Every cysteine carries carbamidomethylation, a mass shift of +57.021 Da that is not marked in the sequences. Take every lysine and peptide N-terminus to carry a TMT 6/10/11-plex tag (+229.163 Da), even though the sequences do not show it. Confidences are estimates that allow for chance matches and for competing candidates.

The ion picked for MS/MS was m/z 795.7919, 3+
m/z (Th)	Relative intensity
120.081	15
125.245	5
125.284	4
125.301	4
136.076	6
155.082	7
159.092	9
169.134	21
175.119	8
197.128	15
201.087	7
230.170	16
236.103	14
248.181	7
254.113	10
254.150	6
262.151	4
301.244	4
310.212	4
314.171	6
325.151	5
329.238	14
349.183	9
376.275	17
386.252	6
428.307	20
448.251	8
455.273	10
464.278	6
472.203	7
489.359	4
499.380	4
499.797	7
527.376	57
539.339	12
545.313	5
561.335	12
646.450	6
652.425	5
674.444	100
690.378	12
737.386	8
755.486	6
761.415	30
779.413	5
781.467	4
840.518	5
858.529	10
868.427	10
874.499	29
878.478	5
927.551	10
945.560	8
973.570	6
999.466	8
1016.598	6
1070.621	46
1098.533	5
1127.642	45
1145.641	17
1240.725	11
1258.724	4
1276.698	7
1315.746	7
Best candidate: VVVFPSSAELGPVLAELVSSR 99%
Modified residues: only the fixed ones | Molecular formula: C106[13C]4H182N25[15N]O32 | Theoretical neutral mass: 2384.3518 Da | Mass error: +0.9 ppm | Intensity explained: 76% | Backbone bonds with an ion: 19 of 20 | Organism: Gadus morhua | Precursor neutral mass: 2384.354 Da
Assignments: 674.444 [b4], 527.376 [b3], 1070.621 [y10], 1127.642 [y11], 761.415 [y7], 874.499 [y8], 169.134 [int. PV-CO], 428.307 [b2], 1145.641 [b9], 230.170 [intact tag], 197.128 [int. PV], 120.081 [Imm-F], 329.238 [b1], 561.335 [y5], 690.378 [y6], 1240.725 [y12], 927.551 [b7-H2O], 858.529 [b6], 349.183 [y3], 448.251 [y4], 175.119 [y1], 945.560 [b7], 472.203 [int. PSSAE], 155.082 [int. GP], 1315.746 [b11], 201.087 [int. AE], 1016.598 [b8], 646.450 [a4], 254.150 [int. GPV], 314.171 [int. AEL], 973.570 [y9], 840.518 [b6-H2O], 310.212 [int. PVL], 1258.724 [b10], 262.151 [y2], 499.380 [a3], 301.244 [a1]

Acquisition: The sample is from Gadus morhua. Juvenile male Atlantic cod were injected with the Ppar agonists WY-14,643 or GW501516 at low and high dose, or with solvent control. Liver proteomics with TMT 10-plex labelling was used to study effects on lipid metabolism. Experimental condition: material: liver. Protease for the digest: trypsin. MS/MS on Q Exactive, fragmentation by HCD.